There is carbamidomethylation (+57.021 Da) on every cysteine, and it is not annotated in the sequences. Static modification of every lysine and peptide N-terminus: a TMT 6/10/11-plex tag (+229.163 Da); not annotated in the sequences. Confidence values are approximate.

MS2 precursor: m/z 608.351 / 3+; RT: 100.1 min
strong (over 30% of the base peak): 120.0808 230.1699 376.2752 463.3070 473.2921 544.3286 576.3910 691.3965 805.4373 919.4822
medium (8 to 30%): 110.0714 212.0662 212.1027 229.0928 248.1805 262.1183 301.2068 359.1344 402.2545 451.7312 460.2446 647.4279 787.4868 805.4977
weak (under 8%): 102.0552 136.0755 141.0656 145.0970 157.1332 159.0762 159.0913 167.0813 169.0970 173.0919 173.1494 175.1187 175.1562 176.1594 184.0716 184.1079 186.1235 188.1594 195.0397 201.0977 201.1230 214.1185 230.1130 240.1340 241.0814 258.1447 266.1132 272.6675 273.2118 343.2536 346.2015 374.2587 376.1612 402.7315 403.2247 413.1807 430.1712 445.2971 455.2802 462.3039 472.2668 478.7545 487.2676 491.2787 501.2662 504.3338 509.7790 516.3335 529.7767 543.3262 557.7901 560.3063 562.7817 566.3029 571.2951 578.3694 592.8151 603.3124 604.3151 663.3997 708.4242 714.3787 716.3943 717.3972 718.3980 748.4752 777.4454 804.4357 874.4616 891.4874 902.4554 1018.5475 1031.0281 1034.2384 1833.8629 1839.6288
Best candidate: ATAAFNNVGTAISK
Conf.: 99%
PTMs: only the fixed ones
Formula: C75[13C]8H137N19[15N]2O24
Calculated mass: 1822.0354 Da
Explained intensity: 77%
Bond coverage: 13 of 13
Protein: Tumor protein D53 (Tpd52l1, O54818)
Position in protein: 110-123
Taxon: Mus musculus
Neutral mass: 1822.031 Da
Order taken from the database: none
Explained peaks:
ion	m/z
b4	544.3286
y2	463.3070
imm. F	120.0808
b5	691.3965
intact tag	230.1699
y1	376.2752
y3	576.3910
b7	919.4822
b6	805.4373
b3	473.2921
y6	805.4977
y4	647.4279
int. FN	262.1183
y6-H2O	787.4868
int. NN	229.0928
b1	301.2068
int. GTA-H2O	212.1027
b2	402.2545
b7-NH3	902.4554
a5	663.3997
y5	748.4752
a4	516.3335
a7	891.4874
int. NV-CO	186.1235
a3	445.2971
a1	273.2118
a6	777.4454
int. FNN	376.1612
int. GT-H2O	141.0656
int. NV	214.1185
int. GT	159.0762
int. TA	173.0919
int. VGT-H2O	240.1340
int. TA-CO	145.0970
b3-H2O	455.2802
int. NN-CO	201.0977
b8	1018.5475
int. GTA	230.1130
int. VGT	258.1447
int. IS	201.1230
a2	374.2587

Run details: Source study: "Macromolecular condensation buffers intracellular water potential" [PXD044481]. The sample analysed here came from Mus musculus. Proteins were proteolysed with trypsin. Fragmentation: HCD; instrument: Q Exactive.